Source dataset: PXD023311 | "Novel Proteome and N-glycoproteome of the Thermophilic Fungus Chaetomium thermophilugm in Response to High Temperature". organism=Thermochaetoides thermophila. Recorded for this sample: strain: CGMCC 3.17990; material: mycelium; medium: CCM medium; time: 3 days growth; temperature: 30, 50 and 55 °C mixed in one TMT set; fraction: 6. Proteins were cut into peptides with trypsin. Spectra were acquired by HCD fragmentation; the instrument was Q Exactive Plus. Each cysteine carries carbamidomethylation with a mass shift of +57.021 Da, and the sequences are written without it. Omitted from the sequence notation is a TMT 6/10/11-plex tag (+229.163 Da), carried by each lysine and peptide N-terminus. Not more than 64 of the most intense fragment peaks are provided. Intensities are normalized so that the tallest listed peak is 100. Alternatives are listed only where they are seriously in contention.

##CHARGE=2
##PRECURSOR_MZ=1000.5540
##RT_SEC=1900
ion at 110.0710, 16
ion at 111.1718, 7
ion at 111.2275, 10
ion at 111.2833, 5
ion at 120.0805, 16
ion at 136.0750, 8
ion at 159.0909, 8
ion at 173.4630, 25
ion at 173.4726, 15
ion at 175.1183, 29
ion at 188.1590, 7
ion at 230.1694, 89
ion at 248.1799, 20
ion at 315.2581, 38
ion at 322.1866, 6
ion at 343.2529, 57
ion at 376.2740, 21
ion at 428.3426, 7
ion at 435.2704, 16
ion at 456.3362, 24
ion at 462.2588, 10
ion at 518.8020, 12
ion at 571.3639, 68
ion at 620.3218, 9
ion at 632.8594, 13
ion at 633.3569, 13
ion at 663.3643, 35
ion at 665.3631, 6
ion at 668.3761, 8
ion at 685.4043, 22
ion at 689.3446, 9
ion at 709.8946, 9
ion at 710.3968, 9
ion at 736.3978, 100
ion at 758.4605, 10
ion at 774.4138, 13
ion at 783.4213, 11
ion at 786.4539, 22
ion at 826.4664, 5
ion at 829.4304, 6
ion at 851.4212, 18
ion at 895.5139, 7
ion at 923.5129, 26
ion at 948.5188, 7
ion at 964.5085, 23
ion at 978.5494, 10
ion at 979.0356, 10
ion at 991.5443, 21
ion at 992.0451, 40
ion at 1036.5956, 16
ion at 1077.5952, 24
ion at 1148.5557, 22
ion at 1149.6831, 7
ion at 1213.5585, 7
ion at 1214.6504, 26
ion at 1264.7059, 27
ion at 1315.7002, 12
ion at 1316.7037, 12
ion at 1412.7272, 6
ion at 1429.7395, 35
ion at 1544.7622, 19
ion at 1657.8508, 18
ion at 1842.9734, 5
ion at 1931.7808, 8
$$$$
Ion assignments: y1 +R = 175.1183, y2 +F = 322.1866, y3 +I = 435.2704, y5 +TE = 665.3631, y6 +A = 736.3978, y7 +D = 851.4212, y8 +L = 964.5085, y9 +L = 1077.5952, y10 +H = 1214.6504, y11 +T = 1315.7002, y12 +N = 1429.7395, y13 +D = 1544.7622, y14 +I = 1657.8508, y14^2+ = 829.4304, b1 +I = 343.2529, b2 +I = 456.3362, b3 +D = 571.3639, b4 +N = 685.4043, b5 +T = 786.4539, b6 +H = 923.5129, b7 +L = 1036.5956, b7^2+ = 518.8020, b8 +L = 1149.6831, b9 +D = 1264.7059, b9^2+ = 632.8594, b10^2+ +A = 668.3761, b12^2+ +TE = 783.4213, b11-18^2+ = 709.8946, b12-18^2+ = 774.4138, a1 = 315.2581, a2 = 428.3426, a5 = 758.4605, a6 = 895.5139, prec-18^2+ = 991.5443, prec-17^2+ = 992.0451, Imm-H = 110.0710, Imm-F = 120.0805, whole tag = 230.1694, b9^2+ 13C = 633.3569, b11-18^2+ 13C = 710.3968, y11 13C = 1316.7037
Match: IIDNTHLLDATEIFR - 99%
Molecular formula: C87[13C]4H147N22[15N]O27
Precursor error: -0.3 ppm
Cleavages seen: 13 of 14
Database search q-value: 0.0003
Neutral mass: 1999.093 Da